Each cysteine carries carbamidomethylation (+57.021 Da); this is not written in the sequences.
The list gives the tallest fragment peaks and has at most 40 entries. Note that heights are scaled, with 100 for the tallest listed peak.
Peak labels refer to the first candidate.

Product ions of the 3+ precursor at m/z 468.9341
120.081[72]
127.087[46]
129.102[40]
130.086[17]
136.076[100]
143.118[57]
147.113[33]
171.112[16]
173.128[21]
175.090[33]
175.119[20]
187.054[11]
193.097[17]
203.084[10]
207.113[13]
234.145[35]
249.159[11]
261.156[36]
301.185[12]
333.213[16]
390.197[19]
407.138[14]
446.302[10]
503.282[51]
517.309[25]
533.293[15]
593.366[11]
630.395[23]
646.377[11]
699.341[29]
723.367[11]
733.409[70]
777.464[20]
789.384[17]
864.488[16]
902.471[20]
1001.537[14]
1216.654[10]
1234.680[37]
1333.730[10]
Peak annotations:
y1 +K 147.113
y2 +S 234.145
y3 +V 333.213
y4 +I 446.302
y5 +F 593.366
y10 1234.680
b2 +AV 171.112
b6 699.341
y1-H2O 129.102
y1-NH3 130.086
a2 143.118
immonium F 120.081
Possible identities:
1. AVQREDLFIVSK | 99%
Elemental formula: C63H105N17O19
Calculated monoisotopic mass: 1403.7773 Da
Precursor error: +2.3 ppm
Intensity explained: 36%
Bonds covered: 7 of 11
Protein match: Aldose reductase-related protein 2 (Akr1b8, P45377)
Protein positions: 67-78
Species: Mus musculus
Measured neutral mass: 1403.780 Da

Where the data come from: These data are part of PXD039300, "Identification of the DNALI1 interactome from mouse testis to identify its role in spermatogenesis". Organism of origin: Mus musculus. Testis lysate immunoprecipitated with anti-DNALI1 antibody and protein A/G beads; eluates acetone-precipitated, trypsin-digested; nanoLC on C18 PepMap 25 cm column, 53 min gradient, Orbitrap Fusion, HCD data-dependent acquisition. Recorded for this sample: material: testis; genotype: Dnali1 knockout; treatment: anti-DNALI1 immunoprecipitation; extract: anti-DNALI1 immunoprecipitate; method: Orbitrap Fusion HCD DDA. The digestion used trypsin. Note that fragments of known charge are reported as if singly charged.